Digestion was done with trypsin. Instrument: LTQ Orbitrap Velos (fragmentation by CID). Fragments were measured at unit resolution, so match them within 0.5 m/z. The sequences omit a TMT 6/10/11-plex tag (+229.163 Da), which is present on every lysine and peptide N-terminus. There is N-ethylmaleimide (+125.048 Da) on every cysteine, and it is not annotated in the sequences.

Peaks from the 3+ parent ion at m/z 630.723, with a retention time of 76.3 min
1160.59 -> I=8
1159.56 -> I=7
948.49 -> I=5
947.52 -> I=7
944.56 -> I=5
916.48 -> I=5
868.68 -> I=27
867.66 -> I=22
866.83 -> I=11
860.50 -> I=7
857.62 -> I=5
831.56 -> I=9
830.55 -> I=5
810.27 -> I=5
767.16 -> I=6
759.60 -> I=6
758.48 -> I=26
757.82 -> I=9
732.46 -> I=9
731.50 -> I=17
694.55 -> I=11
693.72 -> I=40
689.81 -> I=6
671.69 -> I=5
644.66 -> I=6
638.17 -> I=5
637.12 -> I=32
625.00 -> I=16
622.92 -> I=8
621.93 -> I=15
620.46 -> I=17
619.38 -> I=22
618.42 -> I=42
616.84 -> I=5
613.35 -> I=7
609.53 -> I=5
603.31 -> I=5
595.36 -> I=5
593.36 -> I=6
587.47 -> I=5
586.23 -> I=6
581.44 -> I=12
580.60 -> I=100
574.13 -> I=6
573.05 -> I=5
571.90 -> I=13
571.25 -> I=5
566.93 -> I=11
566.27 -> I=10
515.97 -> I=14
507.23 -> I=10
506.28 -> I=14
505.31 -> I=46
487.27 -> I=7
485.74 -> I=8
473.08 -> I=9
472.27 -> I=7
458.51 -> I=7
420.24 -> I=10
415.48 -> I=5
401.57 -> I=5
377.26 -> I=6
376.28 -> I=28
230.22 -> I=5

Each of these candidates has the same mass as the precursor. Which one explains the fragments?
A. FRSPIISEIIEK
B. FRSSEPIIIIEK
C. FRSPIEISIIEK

A, FRSPIISEIIEK.

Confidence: 99%
Fragment ions: 376.28 y1, 472.27 b6 2+, 487.27 y2-H2O, 505.31 y2, 506.28 y2 iso1, 515.97 b7 2+, 580.60 b8 2+, 603.31 b3-NH3, 618.42 y3, 619.38 y3 iso1, 625.00 p-H2O 3+, 637.12 b9 2+, 693.72 b10 2+, 731.50 y4, 732.46 y4 iso1, 757.82 y11 2+ or b11 2+, 830.55 b5, 860.50 y5, 947.52 y6, 948.49 y6 iso1, 1159.56 b8